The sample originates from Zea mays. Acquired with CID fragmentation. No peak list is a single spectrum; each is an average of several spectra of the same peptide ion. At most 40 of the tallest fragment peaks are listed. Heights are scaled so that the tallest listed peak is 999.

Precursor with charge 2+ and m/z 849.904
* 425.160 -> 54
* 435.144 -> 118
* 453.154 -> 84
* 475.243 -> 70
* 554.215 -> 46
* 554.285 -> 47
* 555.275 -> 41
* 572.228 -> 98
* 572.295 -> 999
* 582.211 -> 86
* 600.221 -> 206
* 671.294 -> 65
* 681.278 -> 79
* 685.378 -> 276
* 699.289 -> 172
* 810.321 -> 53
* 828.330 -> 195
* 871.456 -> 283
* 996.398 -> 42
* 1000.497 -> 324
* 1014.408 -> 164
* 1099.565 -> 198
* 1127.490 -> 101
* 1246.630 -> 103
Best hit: N(+0.98)SSYFVEWIPNN(+0.98)VK
Match confidence: 0.65
Next best: N(+0.98)SSYFVEWIPN(+0.98)NVK (0.35)
The doubt is over which residue is modified.
Labelled peaks (top candidate):
* 425.160 -> 54 <a_4>
* 435.144 -> 118 <b_4-H2O>
* 453.154 -> 84 <b_4>
* 475.243 -> 70 <y_4>
* 554.215 -> 46 <?>
* 554.285 -> 47 <?>
* 555.275 -> 41 <y_5-NH3>
* 572.228 -> 98 <a_5>
* 572.295 -> 999 <y_5>
* 582.211 -> 86 <b_5-H2O>
* 600.221 -> 206 <b_5>
* 671.294 -> 65 <a_6>
* 681.278 -> 79 <b_6-H2O>
* 685.378 -> 276 <y_6>
* 699.289 -> 172 <b_6>
* 810.321 -> 53 <b_7-H2O>
* 828.330 -> 195 <b_7>
* 871.456 -> 283 <y_7>
* 996.398 -> 42 <b_8-H2O>
* 1000.497 -> 324 <y_8>
* 1014.408 -> 164 <b_8>
* 1099.565 -> 198 <y_9>
* 1127.490 -> 101 <b_9>
* 1246.630 -> 103 <y_10>